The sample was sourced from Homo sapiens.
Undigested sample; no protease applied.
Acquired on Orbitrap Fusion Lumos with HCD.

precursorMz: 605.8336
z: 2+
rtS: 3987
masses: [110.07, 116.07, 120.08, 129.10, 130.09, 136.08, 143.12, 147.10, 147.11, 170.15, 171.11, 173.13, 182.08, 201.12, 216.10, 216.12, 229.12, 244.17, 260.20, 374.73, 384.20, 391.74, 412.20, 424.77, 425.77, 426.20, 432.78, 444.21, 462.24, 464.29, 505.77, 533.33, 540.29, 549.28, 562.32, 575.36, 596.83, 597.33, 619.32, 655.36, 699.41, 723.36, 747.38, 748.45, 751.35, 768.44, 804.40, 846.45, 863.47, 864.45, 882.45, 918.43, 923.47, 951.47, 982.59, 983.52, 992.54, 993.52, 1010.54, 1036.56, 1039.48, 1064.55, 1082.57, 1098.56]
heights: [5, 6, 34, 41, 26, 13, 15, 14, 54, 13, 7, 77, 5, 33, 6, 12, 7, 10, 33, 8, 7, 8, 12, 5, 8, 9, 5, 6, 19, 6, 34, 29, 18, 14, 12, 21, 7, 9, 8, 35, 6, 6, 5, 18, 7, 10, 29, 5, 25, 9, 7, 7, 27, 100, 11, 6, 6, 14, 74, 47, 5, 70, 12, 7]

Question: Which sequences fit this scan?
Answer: SLFDRQGFLK (confidence 0.99)

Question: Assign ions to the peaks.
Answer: 120.08 [imm F], 129.10 [y(1)-H2O], 130.09 [y(1)-NH3], 147.11 [y(1)], 173.13 [a(2)], 201.12 [b(2)], 260.20 [y(2)], 374.73 [y(6)++], 464.29 [y(4)], 505.77 [y(8)++], 562.32 [y(9)++], 596.83 [prec-H2O++], 597.33 [prec-H2O++ isotope], 619.32 [b(5)], 747.38 [b(6)], 748.45 [y(6)], 804.40 [b(7)], 846.45 [y(7)-NH3], 863.47 [y(7)], 923.47 [a(8)], 951.47 [b(8)], 992.54 [y(8)-H2O], 993.52 [y(8)-NH3], 1010.54 [y(8)], 1036.56 [a(9)], 1064.55 [b(9)]

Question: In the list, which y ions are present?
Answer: y1, y2, y4, y6, y7, y8 and y9.

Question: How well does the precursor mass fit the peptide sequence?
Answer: The error is +1.7 ppm, given a calculated m/z of 605.8326.

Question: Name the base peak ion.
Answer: The m/z 951.47 peak is b(8), meaning the first 8 residues (SLFDRQGF), charge 1+.